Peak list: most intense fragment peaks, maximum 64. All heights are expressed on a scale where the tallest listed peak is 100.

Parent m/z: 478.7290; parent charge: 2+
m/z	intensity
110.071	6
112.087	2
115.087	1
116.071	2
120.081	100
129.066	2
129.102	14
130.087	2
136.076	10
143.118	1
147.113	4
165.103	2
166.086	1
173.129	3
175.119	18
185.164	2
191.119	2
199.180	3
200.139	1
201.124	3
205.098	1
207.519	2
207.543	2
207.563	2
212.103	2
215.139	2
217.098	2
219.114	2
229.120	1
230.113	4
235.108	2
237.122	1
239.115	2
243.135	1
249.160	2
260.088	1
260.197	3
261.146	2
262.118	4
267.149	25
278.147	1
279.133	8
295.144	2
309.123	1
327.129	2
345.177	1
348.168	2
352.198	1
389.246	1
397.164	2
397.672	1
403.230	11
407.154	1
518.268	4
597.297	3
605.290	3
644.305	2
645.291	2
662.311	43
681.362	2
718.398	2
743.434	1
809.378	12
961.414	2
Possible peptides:
1) FFGSDIDR (prob. 95%)
Formula: C43H61N11O14 | Monoisotopic mass: 955.4399 Da | Matched intensity: 64% | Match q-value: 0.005 | Neutral mass: 955.443 Da | Residues whose order the peaks leave open: S4-D5, I6-D7
Fragment ions: 112.087 = imm(R-NH3), 120.081 = imm(F), 175.119 = y1, 201.124 = internal-DI-CO, 205.098 = internal-FG, 229.120 = internal-DI, 260.088 = internal-GSD, 267.149 = a2, 295.144 = b2, 403.230 = y3, 407.154 = internal-FGSD, 605.290 = y5, 644.305 = y6-H2O, 645.291 = y6-NH3, 662.311 = y6, 809.378 = y7

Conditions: Protease used: trypsin. Peptides were fragmented with HCD and the spectra were recorded on Q Exactive.